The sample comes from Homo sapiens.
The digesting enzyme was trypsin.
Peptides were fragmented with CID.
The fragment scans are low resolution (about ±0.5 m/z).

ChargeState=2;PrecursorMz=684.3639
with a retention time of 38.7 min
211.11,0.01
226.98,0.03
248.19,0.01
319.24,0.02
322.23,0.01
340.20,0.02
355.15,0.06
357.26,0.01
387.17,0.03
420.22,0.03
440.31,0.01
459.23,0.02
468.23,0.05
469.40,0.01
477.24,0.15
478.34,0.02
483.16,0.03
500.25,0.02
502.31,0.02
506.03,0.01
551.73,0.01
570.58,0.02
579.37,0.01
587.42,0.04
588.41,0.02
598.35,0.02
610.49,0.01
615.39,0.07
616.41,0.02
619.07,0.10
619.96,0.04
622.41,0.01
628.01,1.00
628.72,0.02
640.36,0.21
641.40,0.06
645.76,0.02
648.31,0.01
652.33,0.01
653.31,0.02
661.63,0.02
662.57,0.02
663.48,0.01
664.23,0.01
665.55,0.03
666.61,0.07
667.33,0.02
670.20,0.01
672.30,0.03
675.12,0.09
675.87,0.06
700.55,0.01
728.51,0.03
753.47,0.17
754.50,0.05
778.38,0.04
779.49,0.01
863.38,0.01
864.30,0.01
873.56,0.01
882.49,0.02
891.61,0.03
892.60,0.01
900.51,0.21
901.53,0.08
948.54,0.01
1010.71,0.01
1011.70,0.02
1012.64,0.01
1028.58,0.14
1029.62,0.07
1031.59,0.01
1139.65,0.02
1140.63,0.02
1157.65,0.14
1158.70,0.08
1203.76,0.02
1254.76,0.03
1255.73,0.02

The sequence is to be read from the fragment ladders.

The precursor's neutral mass is 1366.713 Da, given m/z 684.3639 and charge 2+.

Start at 19.018 (water plus a proton) and follow the y series from the C-terminus:
y? 420.22: +401.20 = a stretch of undetermined residues
y? 477.24: +57.02 = G
y? 640.36: +163.12 = Y
y? 753.47: +113.11 = L/I
y? 900.51: +147.04 = F
y? 1028.58: +128.07 = K/Q
y? 1157.65: +129.07 = E
y? 1254.76: +97.11 = P
Step from the last y ion to MH+: 112.96 = L/I

b series (read from the N-terminus; start 1.007, a proton):
b? 340.20: +339.19 = a stretch of undetermined residues
b? 468.23: +128.03 = K/Q
b? 615.39: +147.16 = F
b? 728.51: +113.12 = L/I
b? 891.61: +163.10 = Y

Sequence with mass gaps: LPE(K/Q)FLYG<401.20>. L is written for L/I.

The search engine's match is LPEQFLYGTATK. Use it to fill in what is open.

401.20 = TATK (calculated 401.227)
The whole peptide comes to 1366.713 Da, against 1366.713 measured.

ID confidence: 99%
Fragment annotation:
mz,ion
420.22,y(4)
477.24,y(5)
640.36,y(6)
753.47,y(7)
900.51,y(8)
1028.58,y(9)
1157.65,y(10)
1254.76,y(11)
628.01,y(11)^2
340.20,b(3)
468.23,b(4)
615.39,b(5)
728.51,b(6)
891.61,b(7)
1139.65,y(10)-18
619.07,y(11)-18^2
587.42,a(5)
675.12,prec-18^2
469.40,b(4) 13C
478.34,y(5) 13C
616.41,b(5) 13C
641.40,y(6) 13C
754.50,y(7) 13C
892.60,b(7) 13C
901.53,y(8) 13C
1029.62,y(9) 13C
1158.70,y(10) 13C
1255.73,y(11) 13C